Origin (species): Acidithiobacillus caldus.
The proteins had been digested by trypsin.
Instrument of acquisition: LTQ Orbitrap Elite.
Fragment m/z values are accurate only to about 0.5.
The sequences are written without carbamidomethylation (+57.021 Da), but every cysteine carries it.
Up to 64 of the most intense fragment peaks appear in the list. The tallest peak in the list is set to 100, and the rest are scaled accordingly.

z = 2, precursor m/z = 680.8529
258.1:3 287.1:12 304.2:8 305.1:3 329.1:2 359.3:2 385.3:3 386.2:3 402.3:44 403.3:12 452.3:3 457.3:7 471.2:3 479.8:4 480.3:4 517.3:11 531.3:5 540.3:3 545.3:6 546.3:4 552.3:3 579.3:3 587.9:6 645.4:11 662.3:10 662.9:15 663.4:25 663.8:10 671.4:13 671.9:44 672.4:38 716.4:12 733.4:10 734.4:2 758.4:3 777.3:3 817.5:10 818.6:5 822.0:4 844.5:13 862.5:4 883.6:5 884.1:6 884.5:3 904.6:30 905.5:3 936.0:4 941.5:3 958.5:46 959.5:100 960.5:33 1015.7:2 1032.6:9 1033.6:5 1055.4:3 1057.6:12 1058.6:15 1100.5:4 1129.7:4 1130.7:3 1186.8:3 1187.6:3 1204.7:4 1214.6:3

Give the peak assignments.
402.3 y4+, 517.3 y5+, 733.4 y7+, 958.5 y9+, 479.8 y9++, 1057.6 y10+, 304.2 b2+, 844.5 b7+, 959.5 b8+, 1058.6 b9+, 1129.7 b10+, 716.4 y7-NH3+, 287.1 b2-NH3+, 386.2 b3-NH3+, 671.9 p-H2O++, 734.4 y7+ iso1, 960.5 b8+ iso1, 1130.7 b10+ iso1

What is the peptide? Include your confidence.
FRVPQSEDVAGR
Conf.: 0.99

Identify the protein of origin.
Anthranilate synthase component 1 (trpE, A0A1E7YIS7), residues 105 to 116.

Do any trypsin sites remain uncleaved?
Yes; the enzyme missed 1, after R2.